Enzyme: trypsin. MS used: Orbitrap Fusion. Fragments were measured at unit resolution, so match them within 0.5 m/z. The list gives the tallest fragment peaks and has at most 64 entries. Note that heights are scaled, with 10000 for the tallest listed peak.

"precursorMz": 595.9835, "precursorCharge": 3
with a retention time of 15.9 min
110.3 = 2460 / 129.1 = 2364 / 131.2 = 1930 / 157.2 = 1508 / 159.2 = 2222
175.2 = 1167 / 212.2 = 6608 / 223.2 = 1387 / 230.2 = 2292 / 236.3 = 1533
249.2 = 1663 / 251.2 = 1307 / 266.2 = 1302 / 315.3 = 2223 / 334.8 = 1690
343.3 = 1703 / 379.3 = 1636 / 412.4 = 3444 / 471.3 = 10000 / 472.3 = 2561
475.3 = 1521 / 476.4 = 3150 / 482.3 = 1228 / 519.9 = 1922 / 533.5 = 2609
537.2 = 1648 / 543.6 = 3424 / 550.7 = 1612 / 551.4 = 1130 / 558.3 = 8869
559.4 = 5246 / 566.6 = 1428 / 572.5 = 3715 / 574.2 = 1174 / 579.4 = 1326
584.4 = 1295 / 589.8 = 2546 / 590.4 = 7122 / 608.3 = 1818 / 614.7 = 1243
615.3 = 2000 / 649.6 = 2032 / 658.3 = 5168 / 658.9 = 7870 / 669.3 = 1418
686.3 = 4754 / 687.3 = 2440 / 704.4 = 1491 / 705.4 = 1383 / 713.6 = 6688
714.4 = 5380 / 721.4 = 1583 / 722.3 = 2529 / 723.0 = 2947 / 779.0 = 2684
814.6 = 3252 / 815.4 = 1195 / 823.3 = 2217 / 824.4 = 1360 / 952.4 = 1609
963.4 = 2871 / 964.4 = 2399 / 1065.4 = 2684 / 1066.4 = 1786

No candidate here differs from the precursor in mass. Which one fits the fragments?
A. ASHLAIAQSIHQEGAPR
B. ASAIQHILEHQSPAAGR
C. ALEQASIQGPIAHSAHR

Answer: B (ASAIQHILEHQSPAAGR).

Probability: 99%
Fragment annotation:
175.2 → y1+
471.3 → y5+
558.3 → y6+
686.3 → y7+
823.3 → y8+
412.4 → y8++
952.4 → y9+
1065.4 → y10+
533.5 → y10++
589.8 → y11++
722.3 → y13++
779.0 → y14++
519.9 → y14+++
814.6 → y15++
543.6 → y15+++
572.5 → y16+++
159.2 → b2+
230.2 → b3+
343.3 → b4+
608.3 → b6+
721.4 → b7+
963.4 → b9+
550.7 → b10++
615.3 → b11++
669.3 → y7-NH3+
236.3 → y5++ or b5++
649.6 → b12-H2O++ or y12-H2O++
658.3 → y12++ or b12++
472.3 → y5+ isotope
687.3 → y7+ isotope
824.4 → y8+ isotope
1066.4 → y10+ isotope